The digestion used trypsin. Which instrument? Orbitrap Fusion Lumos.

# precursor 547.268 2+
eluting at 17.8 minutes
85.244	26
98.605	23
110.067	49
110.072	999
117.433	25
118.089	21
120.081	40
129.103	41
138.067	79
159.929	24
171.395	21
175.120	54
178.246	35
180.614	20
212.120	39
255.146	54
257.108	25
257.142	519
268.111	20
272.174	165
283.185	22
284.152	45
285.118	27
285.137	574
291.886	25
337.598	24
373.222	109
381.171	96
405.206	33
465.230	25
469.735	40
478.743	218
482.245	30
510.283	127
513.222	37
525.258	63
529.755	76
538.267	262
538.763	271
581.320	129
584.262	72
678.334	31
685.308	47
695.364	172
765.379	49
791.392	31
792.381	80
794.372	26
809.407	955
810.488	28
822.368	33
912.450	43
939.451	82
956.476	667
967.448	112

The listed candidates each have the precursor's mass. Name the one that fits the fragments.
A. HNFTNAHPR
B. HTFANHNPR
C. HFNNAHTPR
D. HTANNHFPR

Candidate C, HFNNAHTPR.

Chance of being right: 99%
Peak assignments: 110.072 (imm H), 809.407 (y7), 956.476 (y8), 285.137 (b2), 257.142 (a2), 538.763 (prec-NH3^2), 538.267 (prec-H2O^2), 478.743 (y8^2), 695.364 (y6), 272.174 (y2), 581.320 (y5), 510.283 (y4), 373.222 (y3), 381.171 (b3-H2O), 939.451 (y8-NH3), 792.381 (y7-NH3), 584.262 (b5), 255.146 (y2-NH3), 175.120 (y1), 120.081 (imm F), 469.735 (y8-H2O^2), 513.222 (b4), 405.206 (y7^2), 822.368 (b7), 791.392 (y7-H2O), 678.334 (y6-NH3), 794.372 (a7)